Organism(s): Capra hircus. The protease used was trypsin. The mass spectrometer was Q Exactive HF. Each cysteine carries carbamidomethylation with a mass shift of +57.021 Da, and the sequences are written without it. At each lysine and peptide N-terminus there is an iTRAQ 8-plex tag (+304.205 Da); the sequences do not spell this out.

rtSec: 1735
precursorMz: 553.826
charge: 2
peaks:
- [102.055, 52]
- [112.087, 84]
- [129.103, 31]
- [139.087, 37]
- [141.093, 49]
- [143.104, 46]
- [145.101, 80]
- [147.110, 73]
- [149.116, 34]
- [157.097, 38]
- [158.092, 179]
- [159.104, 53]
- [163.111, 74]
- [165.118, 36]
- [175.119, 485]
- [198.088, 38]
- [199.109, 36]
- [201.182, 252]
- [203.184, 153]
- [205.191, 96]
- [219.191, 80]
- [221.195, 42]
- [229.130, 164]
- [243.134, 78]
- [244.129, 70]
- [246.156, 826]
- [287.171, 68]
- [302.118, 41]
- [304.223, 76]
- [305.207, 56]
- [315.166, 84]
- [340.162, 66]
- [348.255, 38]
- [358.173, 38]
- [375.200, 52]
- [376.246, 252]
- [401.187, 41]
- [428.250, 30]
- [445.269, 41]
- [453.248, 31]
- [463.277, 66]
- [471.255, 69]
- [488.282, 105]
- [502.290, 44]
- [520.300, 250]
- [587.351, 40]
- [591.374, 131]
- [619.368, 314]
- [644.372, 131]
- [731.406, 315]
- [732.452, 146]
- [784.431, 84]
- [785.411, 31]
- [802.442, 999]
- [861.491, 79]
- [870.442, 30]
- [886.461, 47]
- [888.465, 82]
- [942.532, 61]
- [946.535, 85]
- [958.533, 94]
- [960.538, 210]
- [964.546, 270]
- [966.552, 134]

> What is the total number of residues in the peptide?
8 residues.

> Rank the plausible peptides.
1. ASGVLEAR (very strong)

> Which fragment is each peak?
- 246.156: y_2
- 175.119: y_1
- 731.406: y_7
- 619.368: b_4
- 376.246: b_1
- 520.300: b_3
- 158.092: y_1-NH3
- 229.130: y_2-NH3
- 732.452: b_5
- 591.374: a_4
- 644.372: y_6
- 488.282: y_4
- 112.087: immonium R-NH3
- 861.491: b_6
- 243.134: internal LE
- 244.129: internal SGV
- 471.255: y_4-NH3
- 463.277: b_2
- 375.200: y_3
- 102.055: immonium E
- 502.290: b_3-H2O
- 445.269: b_2-H2O
- 587.351: y_5
- 358.173: y_3-NH3
- 157.097: internal GV
- 348.255: a_1
- 129.103: internal GV-CO